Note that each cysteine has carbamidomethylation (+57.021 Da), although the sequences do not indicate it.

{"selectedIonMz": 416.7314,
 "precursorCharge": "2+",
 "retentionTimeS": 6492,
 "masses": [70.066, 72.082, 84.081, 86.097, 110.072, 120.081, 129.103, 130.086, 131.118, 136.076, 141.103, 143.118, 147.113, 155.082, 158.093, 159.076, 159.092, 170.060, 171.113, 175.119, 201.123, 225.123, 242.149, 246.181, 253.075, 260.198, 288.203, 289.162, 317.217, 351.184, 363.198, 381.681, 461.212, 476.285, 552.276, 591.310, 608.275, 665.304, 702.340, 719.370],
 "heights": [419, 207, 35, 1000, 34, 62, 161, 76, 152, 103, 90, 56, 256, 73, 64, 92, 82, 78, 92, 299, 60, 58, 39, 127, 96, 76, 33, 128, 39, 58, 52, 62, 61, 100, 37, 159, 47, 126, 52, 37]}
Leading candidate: LQDLTSR
Match probability: 0.98
Modified residues: none; Theoretical neutral mass: 831.4450 Da; Precursor error: +3.9 ppm; Protein's organism: Felis catus; Order not fixed by the main ion series: T5-S6
Peak identities:
86.097: immonium L/I
175.119: y1
591.310: y5
476.285: y4
158.093: y1-NH3
351.184: y6-H2O++
225.123: b2-NH3
702.340: y6-NH3
363.198: y3
242.149: b2
719.370: y6

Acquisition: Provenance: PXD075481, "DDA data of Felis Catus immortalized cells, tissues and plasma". Sample species: Felis catus. Experimental condition: material: brain tissue; health: healthy. The proteins underwent trypsin digestion. The peptide ions were fragmented by HCD; the mass spectrometer was Q Exactive HF.